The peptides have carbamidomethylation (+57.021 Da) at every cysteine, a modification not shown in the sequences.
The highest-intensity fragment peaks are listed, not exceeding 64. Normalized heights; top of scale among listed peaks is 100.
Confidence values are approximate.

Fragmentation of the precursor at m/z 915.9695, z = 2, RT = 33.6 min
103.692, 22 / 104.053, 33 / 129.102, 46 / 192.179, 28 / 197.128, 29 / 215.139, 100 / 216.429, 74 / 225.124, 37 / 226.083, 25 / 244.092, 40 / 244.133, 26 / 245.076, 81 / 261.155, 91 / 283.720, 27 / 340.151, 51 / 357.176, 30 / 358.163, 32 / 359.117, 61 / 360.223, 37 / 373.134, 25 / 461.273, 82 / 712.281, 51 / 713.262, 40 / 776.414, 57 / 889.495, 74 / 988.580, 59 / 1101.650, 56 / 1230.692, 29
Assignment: EIDENELVLESVTVNK
Match confidence: 0.99
Molecular formula: C78H131N19O31 | Calculated mass: 1829.9258 Da | Error: -0.8 ppm | Matched intensity: 78% | Bonds covered: 8 of 15 | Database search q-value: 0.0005 | Protein: Ribosomal protein L22 (H312_00889, A0A059F431) | Protein positions: 106-121
Fragment ions:
- y1-H2O, 129.102
- a2, 215.139
- b2-H2O, 225.124
- internal EN-H2O, 226.083
- internal EN, 244.092
- internal DE, 245.076
- y2, 261.155
- b3-H2O, 340.151
- internal NEL, 357.176
- b3, 358.163
- internal DEN, 359.117
- y3, 360.223
- internal ENE, 373.134
- y4, 461.273
- b6-H2O, 712.281
- b6-NH3, 713.262
- y7, 776.414
- y8, 889.495
- y10, 1101.650
- y11, 1230.692

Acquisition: The biological material was derived from Anncaliia algerae. Sample conditions: material: purified polar tubes from germinated spores; extract: sequential extract: 2.5% SDS, then 2.5% SDS with 100 mM DTT. Digestion protease: trypsin. MS/MS on Q Exactive HF, fragmentation by HCD.